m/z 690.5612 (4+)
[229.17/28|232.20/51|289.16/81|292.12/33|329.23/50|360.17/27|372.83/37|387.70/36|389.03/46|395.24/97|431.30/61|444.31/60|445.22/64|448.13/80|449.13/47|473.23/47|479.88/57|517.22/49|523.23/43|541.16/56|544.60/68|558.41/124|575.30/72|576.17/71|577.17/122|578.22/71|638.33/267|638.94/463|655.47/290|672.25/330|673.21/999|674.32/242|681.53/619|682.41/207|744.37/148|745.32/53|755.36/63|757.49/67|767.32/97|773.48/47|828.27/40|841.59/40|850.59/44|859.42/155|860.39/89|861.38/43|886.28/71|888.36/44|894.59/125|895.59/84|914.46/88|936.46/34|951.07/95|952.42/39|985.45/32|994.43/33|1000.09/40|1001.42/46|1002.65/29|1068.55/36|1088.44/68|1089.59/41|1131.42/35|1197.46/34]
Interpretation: EDKSEAIDGN(+0.98)GEIKGENIDADNDGPR
Confidence in the match: probable, 90%
Runners-up: EDKSEAIDGNGEIKGEN(+0.98)IDADNDGPR, outside chance, 5%
The fragments leave the site open.
Mods: deamidation on N10; Elemental formula: C110H175N33O50; Monoisotopic mass: 2758.2166 Da; Precursor error: -0.3 ppm; Matched intensity: 41%; Bonds covered: 11 of 25; Protein: Transcription regulatory protein SNF2 (SNF2, P22082); Protein positions: 1392-1417; Protein's organism: Saccharomyces cerevisiae; Measured neutral mass: 2758.216 Da; Order not shown by the fragments: E1-I7, G9-N10, G11-E12, I13-N17, G24-R26
Interpreted peaks for the first candidate:
| m/z | ion |
|---|---|
| 329.23 | y3 |
| 444.31 | y4 |
| 558.41 | y5 |
| 673.21 | y6 |
| 744.37 | y7 |
| 859.42 | y8 |
| 757.49 | y14^2+ |
| 850.59 | y16^2+ |
| 936.46 | y18^2+ |
| 773.48 | b7 |
| 888.36 | b8 |
| 894.59 | b17^2+ |
| 951.07 | b18^2+ |
| 655.47 | y6-H2O |
| 1068.55 | y10-H2O |
| 1197.46 | y11-H2O |
| 755.36 | b7-H2O |
| 674.32 | y6 isotope |
| 745.32 | y7 isotope |
| 860.39 | y8 isotope |

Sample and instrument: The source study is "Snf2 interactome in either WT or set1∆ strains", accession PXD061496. The sample originates from Saccharomyces cerevisiae. Sample conditions: material: Snf2-GFP affinity purification; extract: GFP nanobody pull-down, in-gel trypsin digest. Proteins were cut into peptides with trypsin. Source instrument: Orbitrap Fusion. The fragment scans are low resolution (about ±0.5 m/z).